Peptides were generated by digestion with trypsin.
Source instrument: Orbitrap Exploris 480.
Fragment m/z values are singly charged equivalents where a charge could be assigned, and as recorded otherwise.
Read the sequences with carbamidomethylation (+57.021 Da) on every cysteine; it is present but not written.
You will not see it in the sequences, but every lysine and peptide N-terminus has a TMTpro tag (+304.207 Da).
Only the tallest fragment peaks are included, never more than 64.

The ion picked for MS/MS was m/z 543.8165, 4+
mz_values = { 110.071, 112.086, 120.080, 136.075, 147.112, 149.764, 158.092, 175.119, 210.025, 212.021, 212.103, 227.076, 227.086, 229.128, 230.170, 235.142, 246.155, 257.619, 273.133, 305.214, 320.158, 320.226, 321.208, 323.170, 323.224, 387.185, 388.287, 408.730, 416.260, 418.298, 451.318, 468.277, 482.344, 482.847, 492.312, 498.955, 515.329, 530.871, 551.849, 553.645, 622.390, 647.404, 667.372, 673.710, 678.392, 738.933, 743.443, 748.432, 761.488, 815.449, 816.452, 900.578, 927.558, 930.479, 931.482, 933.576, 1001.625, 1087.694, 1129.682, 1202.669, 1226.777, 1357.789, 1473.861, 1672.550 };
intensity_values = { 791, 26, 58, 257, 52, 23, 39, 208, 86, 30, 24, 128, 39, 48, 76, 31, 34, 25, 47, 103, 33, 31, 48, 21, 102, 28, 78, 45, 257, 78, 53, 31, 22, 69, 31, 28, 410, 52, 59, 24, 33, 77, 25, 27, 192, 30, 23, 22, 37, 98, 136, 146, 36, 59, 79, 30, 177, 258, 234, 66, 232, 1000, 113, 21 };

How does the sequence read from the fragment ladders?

The 4+ precursor at m/z 543.8165 corresponds to a neutral mass of 2171.237 Da.

From the C-terminus, the y series, with water plus one proton (19.018) as its origin:
y1 175.119: +156.101 = R
y2 246.155: +71.036 = A
y4 416.260: +170.105 = possibly A + V, or G + L/I
y5 515.329: +99.069 = V
y6 678.392: +163.063 = Y
y7 815.449: +137.057 = H
y8 930.479: +115.030 = D
Subtract the last y ion from the whole peptide (MH+): 1241.77 = residues left unassigned

Series: b; read from: N-terminus; start: a proton (1.007):
b1 468.277: +467.270 = Y with the terminal +304.21
b2 900.578: +432.301 = K(+304.21)
b3 1001.625: +101.047 = T
b4 1129.682: +128.057 = Q
b6 1357.789: +228.107 = possibly D + L/I, or E + V, or M + P

The complement of y 930.479 lies 113.09 from b 1129.682: L/I

Combined: YKTQLDHYV[170.105]AR. These steps give only the mass of each gap. L = Leu or Ile.

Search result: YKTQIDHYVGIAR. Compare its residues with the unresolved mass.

- GI: calculated 170.106, observed 170.105
The whole peptide comes to 2171.235 Da, against 2171.237 measured.

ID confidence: 99%
Peaks accounted for:
1357.79	b6+
110.07	imm H
515.33	y5+
136.08	imm Y
416.26	y4+
1129.68	b4+
175.12	y1+
678.39	y6+
1001.63	b3+
900.58	b2+
305.21	cleaved tag
815.45	y7+
930.48	y8+
229.13	y2-NH3+
158.09	y1-NH3+
246.16	y2+
320.16	internal-YVG
468.28	b1+
492.31	b3-H2O++
498.96	b7+++
112.09	imm R-NH3